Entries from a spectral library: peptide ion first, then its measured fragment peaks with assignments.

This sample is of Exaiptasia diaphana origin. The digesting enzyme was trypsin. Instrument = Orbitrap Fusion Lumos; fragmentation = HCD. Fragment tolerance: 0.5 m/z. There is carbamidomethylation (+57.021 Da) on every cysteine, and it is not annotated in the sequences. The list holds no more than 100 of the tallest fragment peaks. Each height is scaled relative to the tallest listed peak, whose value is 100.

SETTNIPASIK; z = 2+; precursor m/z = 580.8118
110.3/4;
120.1/5;
129.2/31 (y1-18);
130.1/19;
136.1/7;
147.2/28 (y1);
167.1/5;
171.1/7;
175.2/10;
183.1/6;
185.1/7;
189.2/19 (a2);
199.2/5 (b2-18);
201.2/100;
202.1/10;
203.1/4;
213.2/5;
215.2/5;
217.1/19 (b2);
229.2/30;
230.2/5;
231.2/5;
242.2/6 (y2-18);
243.2/6;
260.2/10 (y2);
300.2/5 (b3-18);
301.2/4;
310.2/6;
318.2/5 (b3);
331.3/8;
338.3/5;
341.3/4;
347.3/6 (y3);
351.2/4;
358.2/7;
369.2/5;
372.3/9;
401.2/5;
402.4/9;
421.2/5;
432.4/4;
441.4/5;
443.4/6;
454.5/5;
458.0/18;
466.7/8;
467.3/7;
485.3/6;
494.4/15;
495.3/6;
497.3/5 (y5-18);
498.2/5;
515.4/47 (y5);
516.4/17 (y5 iso1);
523.3/7;
524.1/6;
528.4/5;
530.2/6;
531.3/5;
544.3/10;
545.4/6;
548.3/8;
549.4/7;
552.4/5;
553.5/5;
556.3/4;
563.4/7;
572.2/12 (precursor-18^2);
602.4/7;
628.5/13 (y6);
629.4/7;
631.4/12;
632.5/6;
646.4/5 (b6);
655.3/6;
657.4/7;
667.4/10;
673.3/9;
674.3/6;
702.5/16;
703.5/7;
742.5/16 (y7);
743.5/8;
786.4/9 (a8);
787.4/5;
803.5/31;
804.5/17;
830.4/6;
843.5/11 (y8);
844.5/7 (y8 iso1);
901.5/14 (b9);
902.4/7 (b9 iso1);
914.5/10;
915.5/6;
932.5/35;
933.5/21;
944.6/19 (y9);
945.6/10 (y9 iso1);
1014.6/5 (b10);
1015.6/5
Match probability: 99%

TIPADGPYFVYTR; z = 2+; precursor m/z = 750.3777
120.1/49 (imm. F);
129.1/46;
130.1/15;
136.2/18 (imm. Y);
141.1/42;
143.1/18;
147.1/19;
155.1/11;
159.1/15;
169.1/39;
171.1/11;
173.1/11;
175.1/24 (y1);
183.1/9;
185.2/14;
186.1/9;
187.2/75 (a2);
199.2/10;
200.1/9;
201.2/13;
212.2/9;
213.1/10;
215.2/16 (b2);
219.2/38;
226.1/9;
233.2/12;
240.1/16;
242.2/14;
243.2/9;
244.2/12;
247.2/18;
258.2/16 (y2-18);
259.1/10;
261.2/9;
270.1/10;
276.2/14 (y2);
284.2/42 (a3);
318.2/10;
330.2/10;
341.2/25;
343.3/13;
378.2/11;
439.2/16 (y3);
462.5/10;
473.4/10 (y7^2);
512.3/9;
538.3/19 (y4);
564.7/18;
565.4/11;
573.3/9;
615.6/14;
634.5/20;
635.6/9;
636.4/10;
643.6/95 (y11^2);
672.5/9;
685.4/21 (y5);
686.5/14;
698.3/9;
700.4/17;
701.4/12;
711.5/9;
730.2/9;
732.4/10;
741.4/9 (precursor-18^2);
742.2/9;
743.2/10;
773.5/9;
847.2/9;
848.5/14 (y6);
849.5/9 (y6 iso1);
864.4/17;
869.4/9;
870.5/10;
911.5/10;
912.5/9;
941.6/9;
942.6/9;
945.5/47 (y7);
946.5/24 (y7 iso1);
968.6/10;
969.6/12;
1002.6/100 (y8);
1003.6/47 (y8 iso1);
1040.6/15;
1041.5/12;
1068.6/13;
1117.6/96 (y9);
1118.6/51 (y9 iso1);
1128.6/20;
1129.7/17;
1153.7/10;
1183.6/10;
1188.6/56 (y10);
1189.6/27 (y10 iso1);
1229.6/30;
1230.7/15;
1254.6/26;
1285.7/55 (y11);
1286.7/30 (y11 iso1)
Match probability: 99%

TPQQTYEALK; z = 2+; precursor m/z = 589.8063
120.1/21;
129.1/100 (y1-18);
130.1/40;
136.0/33 (imm. Y);
143.2/20;
147.1/51 (y1);
159.1/68;
169.2/15;
170.1/52;
171.1/41;
173.1/14;
175.2/31;
183.2/20;
185.2/15;
187.2/28;
198.2/33;
199.1/31;
200.2/15;
201.2/25;
204.2/19;
214.2/72;
215.2/28;
226.2/33;
237.2/18;
239.1/14;
240.1/26;
242.2/23 (y2-18);
243.2/33;
244.1/18;
257.2/17;
260.2/23 (y2);
294.2/17;
298.1/29;
299.2/17;
315.2/21;
331.3/24 (y3);
341.1/13;
342.2/18;
354.2/15;
394.2/22;
428.2/15;
444.4/16;
455.3/16 (b4);
460.3/17 (y4);
461.2/24;
465.4/14;
469.4/16;
481.7/21;
482.3/17;
487.5/23;
495.5/23;
504.3/16;
510.3/16;
521.3/14;
526.3/16;
527.7/15;
530.7/21;
537.4/16;
539.4/73;
540.1/40;
557.4/17;
560.3/14;
571.4/16;
572.4/43;
573.3/13;
580.5/38 (precursor-18^2);
581.4/42;
623.4/15 (y5);
633.3/14;
652.4/19;
653.3/14;
678.4/13;
694.3/15;
724.5/35 (y6);
725.5/23;
732.5/14;
736.5/46;
737.5/27;
738.4/38;
751.5/16;
835.5/21;
837.5/36;
838.4/19;
848.4/15 (b7);
852.5/38 (y7);
853.5/18 (y7 iso1);
864.5/76;
865.5/34;
919.4/15 (b8);
920.5/16;
936.6/42;
937.5/96;
938.6/48;
963.5/24;
964.6/17;
975.5/41;
976.5/25;
980.6/28 (y8);
981.5/24;
992.5/19
Match probability: 99%

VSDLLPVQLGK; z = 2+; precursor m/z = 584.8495
120.0/31;
129.2/53 (y1-18);
130.1/16;
136.1/26;
143.2/38;
147.1/13 (y1);
159.1/20 (a2);
167.2/13;
171.1/9;
173.1/14;
175.1/22;
183.2/12;
185.2/17;
187.2/19 (b2);
188.2/13;
197.2/12;
199.2/71;
200.2/32;
201.2/19;
211.1/10;
215.2/15;
216.2/12;
226.2/14;
227.2/37;
228.2/18;
229.1/12;
242.2/10;
243.2/24;
244.2/32;
258.1/24;
284.2/17 (b3-18);
299.2/16 (y3-18);
302.2/35 (b3);
304.1/12;
316.2/20;
317.3/10;
325.3/18;
326.2/16;
341.2/10;
342.3/16;
358.3/11;
387.2/18 (a4);
415.3/13 (b4);
416.2/11;
427.3/16 (y4-18);
428.4/13;
429.3/20;
438.3/18;
445.3/12 (y4);
453.5/13;
455.4/12;
456.4/10;
471.3/11;
483.3/10;
492.1/21;
493.0/15;
500.3/12;
504.3/11;
508.5/11;
529.3/10;
536.6/10;
541.3/10;
546.4/10;
547.5/14;
548.4/12;
555.6/11;
557.6/12;
566.4/11;
567.3/16;
568.3/12;
592.3/20;
624.2/11;
630.5/14;
631.4/10;
641.5/100 (y6);
642.5/40 (y6 iso1);
664.5/9;
675.5/17;
676.5/21;
697.1/14;
705.8/16;
706.4/18 (b7-18);
736.6/10;
754.5/31 (y7);
755.5/12 (y7 iso1);
759.5/19;
762.8/47;
763.7/22;
788.5/14;
789.5/19;
790.5/11;
811.5/10;
819.3/10;
868.6/12;
872.6/35;
982.7/20 (y9);
983.6/34;
1000.6/11;
1041.6/11;
1069.6/14 (y10)
Match probability: 98%

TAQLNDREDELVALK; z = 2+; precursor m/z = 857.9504
126.1/8;
129.1/64 (y1-18);
130.1/41;
136.1/11;
145.1/13 (a2);
147.1/81 (y1);
157.2/12;
171.1/8;
173.1/16 (b2);
175.2/22;
185.3/10;
187.1/8;
197.2/9;
200.1/8;
201.2/11;
204.2/8;
213.2/8;
229.2/14;
242.2/16 (y2-18);
243.2/12;
244.2/12;
258.2/9;
260.3/67 (y2);
261.2/9;
284.2/9 (b3-17);
301.2/23 (b3);
331.3/73 (y3);
332.2/11;
389.3/9;
398.3/10;
412.3/8 (y4-18);
414.2/10 (b4);
430.4/24 (y4);
498.2/9;
500.8/15;
513.4/8;
522.5/15;
536.6/11;
543.4/15 (y5);
557.3/14;
570.4/9;
573.3/10;
577.6/12;
578.4/17;
586.9/74 (b10^2);
587.7/15;
592.7/10;
597.2/8;
602.6/9;
620.5/13;
625.7/10;
629.5/26;
630.4/8;
634.3/16;
635.1/12;
643.4/44 (b6);
644.1/25;
663.3/8;
672.5/14 (y6);
678.9/10;
692.9/11;
714.4/11;
728.5/15;
742.5/8;
743.4/9;
759.4/10;
770.3/8;
772.2/12;
799.5/12 (b7);
807.5/9 (y14^2);
813.4/13;
836.4/10;
839.4/9;
840.5/17;
849.3/19;
850.1/8;
872.5/18;
971.5/9;
985.5/8;
1000.5/11;
1043.5/43 (b9);
1044.6/16 (b9 iso1);
1072.6/14 (y9);
1130.6/10;
1155.6/13 (b10-17);
1172.6/100 (b10);
1173.6/45 (b10 iso1);
1257.7/12 (a11);
1258.7/8;
1285.7/87 (b11);
1286.7/40 (b11 iso1);
1356.8/30 (a12);
1357.7/17;
1384.8/39 (b12);
1385.8/21 (b12 iso1);
1427.8/23;
1428.9/12;
1455.8/51 (b13);
1456.8/25 (b13 iso1);
1568.9/14 (b14)
Match probability: 99%

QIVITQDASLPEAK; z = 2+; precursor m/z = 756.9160
120.2/14;
129.1/54 (y1-18);
130.1/22;
133.1/10;
136.2/18;
147.1/22 (y1);
157.1/15;
159.1/14;
169.2/13;
173.2/19;
175.2/25;
185.2/28;
186.1/13;
196.2/18;
197.2/26;
199.2/11;
200.2/10;
201.2/19 (y2-17);
212.2/18;
213.2/15;
214.2/63 (a2);
215.2/14;
216.2/13;
217.2/12;
218.2/25 (y2);
224.2/16 (b2-18);
226.2/12;
227.2/13;
230.2/14;
242.2/43 (b2);
243.2/14;
244.2/14;
258.2/10;
272.2/15;
286.2/10;
288.1/10;
290.2/16;
296.3/12;
298.2/17;
313.2/14 (a3);
314.2/11;
323.2/23 (b3-18);
324.3/18;
329.2/11 (y3-18);
341.3/36 (b3);
345.2/13;
367.2/13;
381.2/14;
399.3/16;
409.3/11;
416.3/12;
426.3/14 (y4-18 or a4);
427.2/13;
444.3/100 (y4);
445.3/17 (y4 iso1);
458.3/17;
462.3/11;
470.4/10;
485.3/10;
538.3/11;
557.4/20 (y5);
598.3/11;
609.2/11;
616.4/14;
630.4/14;
644.4/18 (y6);
658.4/63;
659.3/12;
696.4/14;
697.4/14 (y7-18);
698.4/11;
711.5/10;
715.5/20 (y7);
716.4/11 (y7 iso1);
729.5/37;
739.4/18;
747.7/19;
748.5/14;
763.4/11;
783.4/27;
784.4/15;
827.6/11;
830.5/21 (y8);
831.4/13 (y8 iso1);
896.5/22;
897.5/12;
938.5/10 (b9-18);
941.5/12 (y9-17);
958.5/18 (y9);
959.5/11 (y9 iso1);
967.5/21;
968.5/14;
1059.6/48 (y10);
1060.6/27 (y10 iso1);
1096.6/16;
1097.6/11;
1172.7/24 (y11);
1173.7/13 (y11 iso1);
1271.8/20 (y12);
1272.8/14 (y12 iso1)
Match probability: 99%